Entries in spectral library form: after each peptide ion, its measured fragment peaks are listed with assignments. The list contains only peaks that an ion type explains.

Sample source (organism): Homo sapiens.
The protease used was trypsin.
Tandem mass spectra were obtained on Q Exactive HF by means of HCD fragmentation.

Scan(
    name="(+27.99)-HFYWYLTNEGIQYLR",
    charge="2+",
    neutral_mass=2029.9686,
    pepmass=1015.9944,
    peak_list=[(166.061, 63, "b1"), (175.119, 15, "y1"), (285.134, 17, "a2"), (295.119, 14, "b2-H2O"), (313.129, 100, "b2"), (448.196, 19, "a3"), (458.183, 12, "b3-H2O"), (476.193, 63, "b3"), (634.275, 11, "a4"), (662.272, 22, "b4"), (732.401, 18, "y6-NH3"), (749.433, 27, "y6"), (825.333, 26, "b5"), (878.469, 10, "y7"), (992.520, 22, "y8"), (1007.489, 20, "p-NH3 2+"), (1093.566, 53, "y9"), (1206.644, 50, "y10"), (1369.714, 74, "y11"), (1555.789, 49, "y12"), (1718.842, 23, "y13"), (1719.848, 28, "y13 isotope")]
)
Estimated probability: 90%